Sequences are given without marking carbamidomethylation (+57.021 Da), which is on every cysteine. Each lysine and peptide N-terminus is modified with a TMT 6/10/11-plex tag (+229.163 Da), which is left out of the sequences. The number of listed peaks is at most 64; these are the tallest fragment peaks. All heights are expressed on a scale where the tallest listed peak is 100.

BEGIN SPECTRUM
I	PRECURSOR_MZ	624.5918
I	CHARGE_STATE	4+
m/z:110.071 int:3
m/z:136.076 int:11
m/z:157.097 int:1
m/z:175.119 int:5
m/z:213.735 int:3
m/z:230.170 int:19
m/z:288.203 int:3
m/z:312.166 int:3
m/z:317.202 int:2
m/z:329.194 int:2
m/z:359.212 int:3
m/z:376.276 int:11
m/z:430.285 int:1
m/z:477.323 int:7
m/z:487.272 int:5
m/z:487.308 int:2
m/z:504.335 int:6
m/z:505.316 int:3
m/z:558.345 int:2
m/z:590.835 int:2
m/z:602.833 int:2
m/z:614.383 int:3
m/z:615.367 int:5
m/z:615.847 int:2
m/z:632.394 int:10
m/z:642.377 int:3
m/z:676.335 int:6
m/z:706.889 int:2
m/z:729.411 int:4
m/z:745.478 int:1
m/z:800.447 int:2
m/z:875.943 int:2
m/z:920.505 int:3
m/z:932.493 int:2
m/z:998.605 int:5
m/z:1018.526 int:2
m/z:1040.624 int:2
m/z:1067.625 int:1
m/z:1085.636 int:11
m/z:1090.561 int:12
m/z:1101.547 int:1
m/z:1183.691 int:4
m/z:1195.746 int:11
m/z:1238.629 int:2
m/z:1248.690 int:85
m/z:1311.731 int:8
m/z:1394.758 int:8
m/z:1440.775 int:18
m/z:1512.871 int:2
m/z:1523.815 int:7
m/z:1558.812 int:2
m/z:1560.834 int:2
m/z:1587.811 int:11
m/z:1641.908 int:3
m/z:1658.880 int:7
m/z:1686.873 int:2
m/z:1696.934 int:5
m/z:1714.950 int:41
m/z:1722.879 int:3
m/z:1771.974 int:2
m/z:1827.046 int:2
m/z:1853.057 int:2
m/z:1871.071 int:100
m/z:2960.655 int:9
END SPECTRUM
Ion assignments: 376.276 y1 | 504.335 y2 | 632.394 y3 | 745.478 y4 | 359.212 b1 | 487.272 b3 | 998.605 b6 | 1085.636 b7 | 1311.731 b9 | 1440.775 b10 | 1587.811 b11 | 875.943 b12^2+ | 487.308 y2-17 | 614.383 y3-18 | 615.367 y3-17 | 1067.625 b7-18 | 1523.815 b11-64 | 1686.873 b12-64 | 136.076 Imm-Y | 230.170 intact tag
Candidate sequences:
- EGAPGKSPEEM[Oxidation]YIQQK (99%)
Mods: oxidation on M11 | Molecular formula: C101[13C]12H182N23[15N]3O34S | Calculated mass: 2494.3346 Da | Error: +1.4 ppm | Matched intensity: 28% | Species: Homo sapiens | Observed mass: 2494.338 Da | Residues the ladder does not order: G2-A3, P4-K6, P8-E9

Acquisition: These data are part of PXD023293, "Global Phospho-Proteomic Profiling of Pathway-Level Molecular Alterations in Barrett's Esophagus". Species sampled: Homo sapiens. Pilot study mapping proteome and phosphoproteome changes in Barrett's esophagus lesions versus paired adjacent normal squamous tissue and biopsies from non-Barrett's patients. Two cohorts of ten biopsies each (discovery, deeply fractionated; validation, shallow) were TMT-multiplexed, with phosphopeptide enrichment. Conditions of this sample: material: esophageal biopsy; multiplexed: Barrett's esophagus, paired adjacent normal and non-Barrett's control biopsies. Digestion was done with trypsin. Instrument used: Q Exactive HF-X. Fragments with a clear isotope pattern were recalculated as singly charged ions.